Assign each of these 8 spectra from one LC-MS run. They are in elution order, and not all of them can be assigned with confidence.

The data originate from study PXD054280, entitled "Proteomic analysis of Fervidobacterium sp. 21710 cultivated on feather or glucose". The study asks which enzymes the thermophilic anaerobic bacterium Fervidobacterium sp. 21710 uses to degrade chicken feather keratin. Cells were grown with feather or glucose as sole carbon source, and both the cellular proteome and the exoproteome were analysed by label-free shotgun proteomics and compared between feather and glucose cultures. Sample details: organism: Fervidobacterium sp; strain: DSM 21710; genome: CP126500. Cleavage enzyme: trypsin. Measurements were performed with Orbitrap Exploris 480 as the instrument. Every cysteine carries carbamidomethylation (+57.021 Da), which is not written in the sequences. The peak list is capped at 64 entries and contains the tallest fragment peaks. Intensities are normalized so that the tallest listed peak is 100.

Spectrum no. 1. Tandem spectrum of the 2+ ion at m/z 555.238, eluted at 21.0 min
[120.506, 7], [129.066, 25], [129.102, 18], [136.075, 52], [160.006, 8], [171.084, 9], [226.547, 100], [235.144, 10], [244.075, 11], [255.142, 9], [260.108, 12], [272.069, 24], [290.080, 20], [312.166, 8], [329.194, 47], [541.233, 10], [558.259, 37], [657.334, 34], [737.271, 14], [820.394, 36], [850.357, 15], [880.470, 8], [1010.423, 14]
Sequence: ECYVNDGPR
P(correct): 99%
Runners-up: -
Calculated mass: 1108.4608 Da
Share of listed intensity explained: 52%
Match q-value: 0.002
Protein: Large ribosomal subunit protein uL22 (rplV, A0A172T0T9)
Neutral mass: 1108.461 Da
Peptide ends: one end was not made by the enzyme
Peak labels:
m/z 329.194: y3
m/z 558.259: y5
m/z 657.334: y6
m/z 820.394: y7
m/z 290.080: b2
m/z 255.142: y2-NH3
m/z 312.166: y3-NH3
m/z 541.233: y5-NH3
m/z 272.069: b2-H2O
m/z 136.075: Imm-Y

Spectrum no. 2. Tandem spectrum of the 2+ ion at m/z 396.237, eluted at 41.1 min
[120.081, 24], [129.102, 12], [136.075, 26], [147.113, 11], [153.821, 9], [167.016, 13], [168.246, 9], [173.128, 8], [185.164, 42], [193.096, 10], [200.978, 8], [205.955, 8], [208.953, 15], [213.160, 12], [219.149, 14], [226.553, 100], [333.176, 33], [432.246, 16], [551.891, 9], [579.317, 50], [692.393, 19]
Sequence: VLFVGEK
P(correct): 80%
Runners-up: VIFVADK (prob. 15%)
More than one sequence is compatible with the scan.
Neutral mass: 790.459 Da
Peak labels (top candidate):
m/z 147.113: y1
m/z 333.176: y3
m/z 432.246: y4
m/z 579.317: y5
m/z 692.393: y6
m/z 213.160: b2
m/z 129.102: y1-H2O
m/z 185.164: a2
m/z 120.081: Imm-F

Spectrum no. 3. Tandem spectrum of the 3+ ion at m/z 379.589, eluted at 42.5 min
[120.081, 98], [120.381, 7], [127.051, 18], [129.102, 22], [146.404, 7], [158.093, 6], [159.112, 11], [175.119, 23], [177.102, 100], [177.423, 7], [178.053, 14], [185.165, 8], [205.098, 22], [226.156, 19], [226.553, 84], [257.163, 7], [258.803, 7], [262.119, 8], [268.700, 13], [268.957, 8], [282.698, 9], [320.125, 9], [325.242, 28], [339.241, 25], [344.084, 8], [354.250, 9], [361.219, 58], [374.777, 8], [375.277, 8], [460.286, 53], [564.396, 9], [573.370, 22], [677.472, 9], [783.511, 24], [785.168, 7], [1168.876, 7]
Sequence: PKKPLLVSVR
P(correct): 99%
Runners-up: -
Calculated mass: 1135.7441 Da
Share of listed intensity explained: 34%
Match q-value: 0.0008
Neutral mass: 1135.745 Da
Peptide ends: one end was not made by the enzyme
Peak labels:
m/z 175.119: y1
m/z 361.219: y3
m/z 460.286: y4
m/z 573.370: y5
m/z 783.511: y7
m/z 226.156: b2
m/z 354.250: b3
m/z 282.698: b5(2+)
m/z 677.472: b6
m/z 339.241: b6(2+)
m/z 158.093: y1-NH3
m/z 257.163: y2-NH3

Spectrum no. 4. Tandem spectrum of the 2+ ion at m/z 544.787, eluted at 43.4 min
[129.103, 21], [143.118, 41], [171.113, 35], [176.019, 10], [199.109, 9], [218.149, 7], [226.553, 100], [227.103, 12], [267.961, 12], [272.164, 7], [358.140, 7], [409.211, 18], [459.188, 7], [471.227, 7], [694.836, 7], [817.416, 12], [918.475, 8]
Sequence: AVTPEMIEKA
P(correct): 65%
Runners-up: -
Neutral mass: 1087.559 Da
Peak labels:
m/z 218.149: y2
m/z 817.416: y7
m/z 409.211: y7(2+)
m/z 918.475: y8
m/z 171.113: b2
m/z 272.164: b3
m/z 143.118: a2
m/z 471.227: int. PEMI

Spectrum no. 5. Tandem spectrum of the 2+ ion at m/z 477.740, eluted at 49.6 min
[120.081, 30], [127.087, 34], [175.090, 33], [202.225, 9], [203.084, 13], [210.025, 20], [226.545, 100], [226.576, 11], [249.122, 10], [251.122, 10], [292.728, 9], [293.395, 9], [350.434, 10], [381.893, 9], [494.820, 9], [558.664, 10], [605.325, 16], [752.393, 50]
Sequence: AMFESLTR
P(correct): 65%
Runners-up: -
Neutral mass: 953.465 Da
Peak labels:
m/z 605.325: y5
m/z 752.393: y6
m/z 203.084: b2
m/z 175.090: a2
m/z 120.081: Imm-F

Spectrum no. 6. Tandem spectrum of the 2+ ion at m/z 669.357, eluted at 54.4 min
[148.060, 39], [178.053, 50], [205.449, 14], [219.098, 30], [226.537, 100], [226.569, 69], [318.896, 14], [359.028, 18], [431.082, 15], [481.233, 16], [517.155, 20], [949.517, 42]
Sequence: LEHTIANLGVAAE
P(correct): 90%
Runners-up: -
Calculated mass: 1336.6987 Da
Share of listed intensity explained: 30%
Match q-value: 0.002
Neutral mass: 1336.699 Da
Peptide ends: one end was not made by the enzyme
Peak labels:
m/z 148.060: y1
m/z 219.098: y2
m/z 481.233: b4
m/z 949.517: b9

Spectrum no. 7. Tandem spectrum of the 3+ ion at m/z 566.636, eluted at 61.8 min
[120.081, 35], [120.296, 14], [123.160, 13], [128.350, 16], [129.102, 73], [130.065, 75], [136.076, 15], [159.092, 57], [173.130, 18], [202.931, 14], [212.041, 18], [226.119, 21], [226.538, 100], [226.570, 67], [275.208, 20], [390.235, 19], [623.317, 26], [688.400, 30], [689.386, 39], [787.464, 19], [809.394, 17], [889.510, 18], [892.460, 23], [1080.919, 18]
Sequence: KFAEFWTVDAIN(+0.98)KK
P(correct): 85%
Runners-up: -
Calculated mass: 1696.8825 Da
Share of listed intensity explained: 40%
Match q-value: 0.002
Neutral mass: 1696.886 Da
Peak labels:
m/z 275.208: y2
m/z 390.235: y3
m/z 689.386: y6
m/z 889.510: y8
m/z 623.317: b5
m/z 809.394: b6
m/z 129.102: y1-H2O
m/z 120.081: Imm-F
m/z 159.092: Imm-W

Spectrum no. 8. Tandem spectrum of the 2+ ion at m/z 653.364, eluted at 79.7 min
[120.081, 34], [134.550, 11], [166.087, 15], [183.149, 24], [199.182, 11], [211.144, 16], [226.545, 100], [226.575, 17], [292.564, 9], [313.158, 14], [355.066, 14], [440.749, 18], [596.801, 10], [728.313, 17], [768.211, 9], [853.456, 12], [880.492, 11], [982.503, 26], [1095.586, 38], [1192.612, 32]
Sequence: IPLESRPTVFF
P(correct): 99%
Runners-up: -
Calculated mass: 1304.7129 Da
Share of listed intensity explained: 41%
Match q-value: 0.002
Neutral mass: 1304.713 Da
Peptide ends: one end was not made by the enzyme
Peak labels:
m/z 166.087: y1
m/z 313.158: y2
m/z 853.456: y7
m/z 982.503: y8
m/z 1095.586: y9
m/z 211.144: b2
m/z 183.149: a2
m/z 120.081: Imm-F